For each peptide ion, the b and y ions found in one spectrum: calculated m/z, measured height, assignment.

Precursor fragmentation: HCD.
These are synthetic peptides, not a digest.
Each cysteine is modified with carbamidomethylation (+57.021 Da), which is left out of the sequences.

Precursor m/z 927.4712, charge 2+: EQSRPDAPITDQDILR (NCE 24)
1. 175.119	161 [y1]
2. 401.287	293 [y3]
3. 501.242	136 [b4]
4. 644.373	575 [y5]
5. 677.354	72 [y12²⁺]
6. 713.321	1000 [b6]
7. 727.331	68 [b13²⁺]
8. 784.358	141 [b7]
9. 862.950	517 [y15²⁺]
10. 1070.584	90 [y9]
11. 1141.621	990 [y10]
12. 1210.570	658 [b11]
13. 1353.701	178 [y12]
14. 1453.655	336 [b13]
15. 1679.823	135 [b15]

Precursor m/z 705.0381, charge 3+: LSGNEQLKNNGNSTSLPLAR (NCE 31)
1. 175.119	127 [y1]
2. 201.123	187 [b2]
3. 228.650	101 [y4²⁺]
4. 246.156	57 [y2]
5. 258.145	20 [b3]
6. 285.192	25 [y5²⁺]
7. 359.240	40 [y3]
8. 372.188	58 [b4]
9. 456.293	1000 [y4]
10. 501.230	75 [b5]
11. 569.377	237 [y5]
12. 578.291	24 [b11²⁺]
13. 629.289	101 [b6]
14. 635.313	24 [b12²⁺]
15. 656.409	667 [y6]
16. 678.829	24 [b13²⁺]
17. 686.371	208 [y13²⁺]
18. 742.373	39 [b7]
19. 742.913	134 [y14²⁺]
20. 757.457	448 [y7]
21. 806.942	98 [y15²⁺]
22. 844.489	427 [y8]
23. 871.463	116 [y16²⁺]
24. 928.485	66 [y17²⁺]
25. 956.995	251 [y18²⁺]
26. 958.532	124 [y9]
27. 984.511	29 [b9]
28. 1000.511	271 [y19²⁺]
29. 1015.553	98 [y10]
30. 1129.596	85 [y11]
31. 1243.639	128 [y12]
32. 1269.618	21 [b12]
33. 1371.734	44 [y13]

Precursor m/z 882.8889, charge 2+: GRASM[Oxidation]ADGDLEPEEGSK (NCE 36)
1. 147.113	195 [y1]
2. 234.145	194 [y2]
3. 291.166	525 [y3]
4. 420.209	453 [y4]
5. 549.251	68 [y5]
6. 590.271	53 [b6]
7. 646.304	1000 [y6]
8. 705.298	103 [b7]
9. 877.347	288 [b9]
10. 1119.474	421 [b11]

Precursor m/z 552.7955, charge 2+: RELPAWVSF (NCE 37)
1. 166.086	718 [y1]
2. 253.118	568 [y2]
3. 286.151	39 [b2]
4. 377.206	35 [b6²⁺]
5. 399.235	102 [b3]
6. 567.325	663 [b5]
7. 753.404	1000 [b6]
8. 852.473	202 [b7]
9. 939.505	50 [b8]

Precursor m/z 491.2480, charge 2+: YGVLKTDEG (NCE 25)
1. 205.082	57 [y2]
2. 221.092	1000 [b2]
3. 320.160	550 [b3]
4. 331.671	3 [y6²⁺]
5. 381.206	177 [y7²⁺]
6. 389.211	52 [b7²⁺]
7. 409.716	7 [y8²⁺]
8. 421.157	59 [y4]
9. 433.245	95 [b4]
10. 453.732	220 [b8²⁺]
11. 549.251	400 [y5]
12. 561.340	17 [b5]
13. 662.336	815 [y6]
14. 761.404	351 [y7]
15. 777.414	95 [b7]
16. 818.425	644 [y8]
17. 906.457	48 [b8]

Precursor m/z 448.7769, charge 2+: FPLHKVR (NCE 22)
1. 175.119	66 [y1]
2. 245.128	152 [b2]
3. 270.174	64 [y4²⁺]
4. 274.187	41 [y2]
5. 326.716	210 [y5²⁺]
6. 358.213	68 [b3]
7. 375.243	1000 [y6²⁺]
8. 402.282	123 [y3]
9. 495.271	55 [b4]
10. 539.341	303 [y4]
11. 623.366	28 [b5]
12. 652.425	300 [y5]
13. 722.435	32 [b6]
14. 749.478	77 [y6]

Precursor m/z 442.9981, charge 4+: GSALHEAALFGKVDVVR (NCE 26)
1. 145.061	198 [b2]
2. 175.119	68 [y1]
3. 274.187	36 [y2]
4. 294.179	21 [y5²⁺]
5. 307.184	61 [y8³⁺]
6. 344.878	66 [y9³⁺]
7. 358.227	103 [y6²⁺]
8. 369.182	9 [b8²⁺]
9. 373.256	155 [y3]
10. 386.737	392 [y7²⁺]
11. 460.272	979 [y8²⁺]
12. 466.241	25 [b5]
13. 466.245	25 [b14³⁺]
14. 480.937	816 [y13³⁺]
15. 488.283	307 [y4]
16. 516.814	310 [y9²⁺]
17. 518.631	463 [y14³⁺]
18. 542.310	1000 [y15³⁺]
19. 552.332	178 [y10²⁺]
20. 571.321	132 [y16³⁺]
21. 587.351	448 [y5]
22. 587.851	179 [y11²⁺]
23. 595.283	41 [b6]
24. 652.372	328 [y12²⁺]
25. 666.321	95 [b7]
26. 715.446	61 [y6]
27. 720.902	235 [y13²⁺]
28. 737.358	259 [b8]
29. 772.468	213 [y7]
30. 850.442	41 [b9]
31. 919.536	70 [y8]

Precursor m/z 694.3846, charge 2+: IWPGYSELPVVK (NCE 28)
1. 147.113	22 [y1]
2. 246.181	16 [y2]
3. 300.171	182 [b2]
4. 442.302	82 [y4]
5. 467.766	3 [y8²⁺]
6. 544.803	1000 [y10²⁺]
7. 555.386	25 [y5]
8. 637.843	57 [y11²⁺]
9. 684.429	25 [y6]
10. 771.461	64 [y7]
11. 934.524	51 [y8]
12. 946.467	3 [b8]
13. 991.546	83 [y9]
14. 1088.599	562 [y10]

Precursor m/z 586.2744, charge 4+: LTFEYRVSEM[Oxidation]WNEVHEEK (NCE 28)
1. 147.113	72 [y1]
2. 215.139	264 [b2]
3. 271.632	8 [y4²⁺]
4. 276.155	70 [y2]
5. 321.166	10 [y5²⁺]
6. 405.198	40 [y3]
7. 442.709	30 [y7²⁺]
8. 491.250	10 [b4]
9. 535.749	43 [y8²⁺]
10. 542.257	121 [y4]
11. 563.282	14 [b9²⁺]
12. 609.266	60 [y9²⁺]
13. 617.949	126 [y14³⁺]
14. 641.325	96 [y5]
15. 660.963	159 [y15³⁺]
16. 689.647	11 [b16³⁺]
17. 709.986	1000 [y16³⁺]
18. 717.304	24 [y11²⁺]
19. 743.669	409 [y17³⁺]
20. 770.368	112 [y6]
21. 844.888	14 [y13²⁺]
22. 884.411	130 [y7]
23. 926.420	101 [y14²⁺]
24. 990.941	130 [y15²⁺]
25. 1070.490	54 [y8]

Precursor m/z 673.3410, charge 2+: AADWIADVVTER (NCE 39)
1. 143.081	28 [b2]
2. 175.119	508 [y1]
3. 258.108	424 [b3]
4. 304.162	65 [y2]
5. 405.209	144 [y3]
6. 444.188	203 [b4]
7. 504.278	170 [y4]
8. 557.272	37 [b5]
9. 603.346	655 [y5]
10. 628.309	9 [b6]
11. 718.373	292 [y6]
12. 789.410	1000 [y7]
13. 902.494	724 [y8]
14. 1088.573	171 [y9]